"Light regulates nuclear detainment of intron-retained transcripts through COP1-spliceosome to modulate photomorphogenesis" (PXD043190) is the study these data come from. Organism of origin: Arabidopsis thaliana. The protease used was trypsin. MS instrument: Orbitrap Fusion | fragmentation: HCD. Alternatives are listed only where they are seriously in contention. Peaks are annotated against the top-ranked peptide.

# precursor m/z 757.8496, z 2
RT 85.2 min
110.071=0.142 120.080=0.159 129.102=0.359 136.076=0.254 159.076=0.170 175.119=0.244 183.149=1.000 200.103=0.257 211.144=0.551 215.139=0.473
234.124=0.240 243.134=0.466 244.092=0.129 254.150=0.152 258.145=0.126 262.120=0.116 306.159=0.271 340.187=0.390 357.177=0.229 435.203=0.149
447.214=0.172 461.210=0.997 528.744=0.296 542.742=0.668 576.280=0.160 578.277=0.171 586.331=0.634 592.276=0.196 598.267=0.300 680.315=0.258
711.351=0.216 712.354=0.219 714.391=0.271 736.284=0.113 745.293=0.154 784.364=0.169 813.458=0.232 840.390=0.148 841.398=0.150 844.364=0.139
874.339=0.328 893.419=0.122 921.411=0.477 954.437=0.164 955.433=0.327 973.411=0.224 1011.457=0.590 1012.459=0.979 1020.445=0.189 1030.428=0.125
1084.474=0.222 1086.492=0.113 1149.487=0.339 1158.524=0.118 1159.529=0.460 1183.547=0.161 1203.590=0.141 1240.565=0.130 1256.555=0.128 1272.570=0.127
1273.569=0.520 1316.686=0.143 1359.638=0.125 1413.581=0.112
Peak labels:
  175.119 y1 +R
  306.159 y2 +M
  435.203 y3 +E
  598.267 y4 +Y
  711.351 y5 +L
  840.390 y6 +E
  954.437 y7 +N
  1011.457 y8 +G
  1158.524 y9 +F
  1272.570 y10 +N
  243.134 b2 +LE
  357.177 b3 +N
  215.139 a2
  120.080 Imm-F
  136.076 Imm-Y
  841.398 y6 iso1
First choice: LENFGNELYEMR
Estimated confidence: 99%
Alternative assignments: none close
PTMs: none
Chemical formula: C66H99N17O22S
Theoretical neutral mass: 1513.6871 Da
Precursor mass error: -1.6 ppm
Intensity explained: 23%
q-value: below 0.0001
Neutral mass: 1513.685 Da